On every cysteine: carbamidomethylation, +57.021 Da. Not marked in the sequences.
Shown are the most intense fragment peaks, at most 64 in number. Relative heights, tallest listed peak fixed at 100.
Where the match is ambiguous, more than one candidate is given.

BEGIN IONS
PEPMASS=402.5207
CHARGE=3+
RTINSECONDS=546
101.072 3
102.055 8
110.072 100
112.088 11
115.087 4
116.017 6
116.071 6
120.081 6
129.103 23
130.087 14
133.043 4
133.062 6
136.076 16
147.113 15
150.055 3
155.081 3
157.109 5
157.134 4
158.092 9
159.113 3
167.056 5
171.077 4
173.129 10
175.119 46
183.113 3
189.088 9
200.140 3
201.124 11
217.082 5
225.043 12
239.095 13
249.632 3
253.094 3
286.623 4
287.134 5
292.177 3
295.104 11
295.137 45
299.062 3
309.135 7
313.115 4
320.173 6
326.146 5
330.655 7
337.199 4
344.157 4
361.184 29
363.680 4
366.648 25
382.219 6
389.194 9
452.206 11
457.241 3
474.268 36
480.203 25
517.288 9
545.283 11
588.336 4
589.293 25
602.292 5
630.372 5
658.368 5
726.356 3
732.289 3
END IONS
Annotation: 175.119 -> y1 +R | 361.184 -> y3 +GE | 474.268 -> y4 +L | 589.293 -> y5 +D | 726.356 -> y6 +H | 363.680 -> y6 2+ | 320.173 -> b2 +RY | 480.203 -> b3 +C | 309.135 -> b4 2+ +H | 732.289 -> b5 +D | 366.648 -> b5 2+ | 157.109 -> y1-H2O | 158.092 -> y1-NH3 | 287.134 -> y2-NH3 | 344.157 -> y3-NH3 | 457.241 -> y4-NH3 | 292.177 -> a2 | 452.206 -> a3 | 253.094 -> int(HD) | 102.055 -> imm. E | 110.072 -> imm. H | 112.088 -> imm. R-NH3 | 133.043 -> imm. C(cam) | 136.076 -> imm. Y
Likeliest peptide: RYCHDLGER - very high
Modified residues: only the fixed ones
Chemical formula: C49H76N18O16S
Calculated mass: 1204.5407 Da
Bond coverage: 6 of 8
From protein: Myb-binding protein 1A (MYBBP1A, Q9BQG0)
Protein positions: 888-896

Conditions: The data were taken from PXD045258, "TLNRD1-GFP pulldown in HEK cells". The origin of the sample is Homo sapiens. Recorded for this sample: strain: HEK293T; material: cell lysate; genotype: transient expression of GFP; treatment: GFP bait (control); medium: DMEM with 10% fetal bovine serum; extract: GFP-Trap pulldown. Digestion of the proteins employed trypsin. Tandem mass spectra were obtained on Orbitrap Fusion Lumos by means of HCD fragmentation.